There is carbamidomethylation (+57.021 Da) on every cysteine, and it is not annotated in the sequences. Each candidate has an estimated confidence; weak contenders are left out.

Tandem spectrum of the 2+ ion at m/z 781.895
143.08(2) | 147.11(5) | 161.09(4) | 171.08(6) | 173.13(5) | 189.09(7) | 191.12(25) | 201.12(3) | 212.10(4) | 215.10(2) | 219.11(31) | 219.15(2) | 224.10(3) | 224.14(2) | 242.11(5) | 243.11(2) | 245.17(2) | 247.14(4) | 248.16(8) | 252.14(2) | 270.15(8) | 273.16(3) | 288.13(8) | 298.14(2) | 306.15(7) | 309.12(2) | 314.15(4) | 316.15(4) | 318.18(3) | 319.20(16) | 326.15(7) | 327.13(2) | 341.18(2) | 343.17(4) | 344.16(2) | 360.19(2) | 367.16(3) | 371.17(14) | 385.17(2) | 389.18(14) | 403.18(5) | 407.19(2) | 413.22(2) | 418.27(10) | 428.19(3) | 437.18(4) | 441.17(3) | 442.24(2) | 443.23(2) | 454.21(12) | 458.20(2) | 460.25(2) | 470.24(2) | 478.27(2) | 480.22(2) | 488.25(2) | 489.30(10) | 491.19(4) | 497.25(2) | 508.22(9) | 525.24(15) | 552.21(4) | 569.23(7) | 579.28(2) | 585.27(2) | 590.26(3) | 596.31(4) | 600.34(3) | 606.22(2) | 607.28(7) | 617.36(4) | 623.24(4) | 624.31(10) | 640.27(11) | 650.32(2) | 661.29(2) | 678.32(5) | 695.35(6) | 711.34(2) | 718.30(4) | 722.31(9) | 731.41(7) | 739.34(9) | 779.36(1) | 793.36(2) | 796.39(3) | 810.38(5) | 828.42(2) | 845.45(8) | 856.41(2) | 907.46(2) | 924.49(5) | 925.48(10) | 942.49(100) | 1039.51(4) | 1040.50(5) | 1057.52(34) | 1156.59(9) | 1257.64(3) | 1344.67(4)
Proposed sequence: FASTVDPNNQAVATK
Assignment confidence: 99%
Elemental formula: C67H107N19O24; Matched intensity: 68%; Bond coverage: 13 of 14; Observed mass: 1561.775 Da
What each peak is: 147.11 is y1+, 161.09 is ST-CO internal, 171.08 is ST-H2O internal, 173.13 is TV-CO internal, 189.09 is ST internal, 191.12 is a2+, 201.12 is TV internal, 212.10 is PN internal, 215.10 is VD internal, 219.11 is b2+, 243.11 is NQ internal, 248.16 is y2+, 288.13 is b3-H2O+, 306.15 is b3+, 314.15 is NQA internal, 316.15 is TVD internal, 319.20 is y3+, 326.15 is PNN internal, 327.13 is DPN internal, 389.18 is b4-H2O+, 403.18 is STVD internal, 407.19 is b4+, 413.22 is NQAV internal, 418.27 is y4+, 428.19 is NNQA internal, 441.17 is DPNN internal, 454.21 is PNNQ internal, 488.25 is b5-H2O+, 489.30 is y5+, 525.24 is PNNQA internal, 600.34 is y6-NH3+, 617.36 is y6+, 624.31 is PNNQAV internal, 731.41 is y7+, 828.42 is y8-NH3+, 845.45 is y8+, 924.49 is y9-H2O+, 925.48 is y9-NH3+, 942.49 is y9+, 1039.51 is y10-H2O+, 1040.50 is y10-NH3+, 1057.52 is y10+, 1156.59 is y11+, 1257.64 is y12+, 1344.67 is y13+

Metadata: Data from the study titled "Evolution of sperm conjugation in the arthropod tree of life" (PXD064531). Conditions of this sample: organism: Cuerna striata; material: spermatostyles (pooled from several males); extract: SDS-PAGE gel slice, in-gel tryptic digest; fraction: gel slice 4. The proteins underwent trypsin digestion. Instrument of acquisition: Orbitrap Fusion Lumos.